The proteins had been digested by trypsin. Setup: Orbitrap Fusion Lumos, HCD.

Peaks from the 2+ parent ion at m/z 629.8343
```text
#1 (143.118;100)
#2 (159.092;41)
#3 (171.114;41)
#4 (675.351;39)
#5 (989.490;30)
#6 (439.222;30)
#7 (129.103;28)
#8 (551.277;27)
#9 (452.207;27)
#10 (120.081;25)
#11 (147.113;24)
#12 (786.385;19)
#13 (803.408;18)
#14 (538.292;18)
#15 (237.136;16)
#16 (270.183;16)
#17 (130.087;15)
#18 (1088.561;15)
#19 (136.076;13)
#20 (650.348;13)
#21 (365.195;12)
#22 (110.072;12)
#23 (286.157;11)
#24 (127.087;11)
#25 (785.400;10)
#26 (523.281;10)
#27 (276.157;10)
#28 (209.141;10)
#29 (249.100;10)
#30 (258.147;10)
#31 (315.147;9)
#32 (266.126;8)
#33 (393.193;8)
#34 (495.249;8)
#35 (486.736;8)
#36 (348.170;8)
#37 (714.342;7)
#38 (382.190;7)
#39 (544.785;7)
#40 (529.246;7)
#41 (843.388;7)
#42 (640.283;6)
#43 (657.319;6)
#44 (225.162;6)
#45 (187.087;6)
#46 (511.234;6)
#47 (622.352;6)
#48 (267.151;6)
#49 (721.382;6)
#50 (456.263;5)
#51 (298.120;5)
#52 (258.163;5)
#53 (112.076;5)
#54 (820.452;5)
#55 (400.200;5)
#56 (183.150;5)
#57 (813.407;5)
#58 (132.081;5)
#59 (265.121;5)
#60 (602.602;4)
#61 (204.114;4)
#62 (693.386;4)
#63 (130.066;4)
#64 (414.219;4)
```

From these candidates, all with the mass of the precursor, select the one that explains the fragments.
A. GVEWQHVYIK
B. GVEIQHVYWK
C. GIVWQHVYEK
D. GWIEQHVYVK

Option: C; peptide: GIVWQHVYEK.

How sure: very strong
Peak labels: 147.113 y1 | 276.157 y2 | 439.222 y3 | 538.292 y4 | 675.351 y5 | 803.408 y6 | 989.490 y7 | 495.249 y7 2+ | 1088.561 y8 | 544.785 y8 2+ | 171.114 b2 | 270.183 b3 | 456.263 b4 | 721.382 b6 | 820.452 b7 | 129.103 y1-H2O | 130.087 y1-NH3 | 258.147 y2-H2O | 785.400 y6-H2O | 786.385 y6-NH3 | 486.736 y7-NH3 2+ | 143.118 a2 | 693.386 a6 | 209.141 int. HV-CO | 237.136 int. HV | 258.163 int. VW-CO | 266.126 int. QH | 286.157 int. VW | 315.147 int. WQ | 365.195 int. QHV | 400.200 int. HVY | 414.219 int. VWQ | 452.207 int. WQH | 529.246 int. HVYE | 551.277 int. VWQH | 110.072 H immonium | 136.076 Y immonium | 159.092 W immonium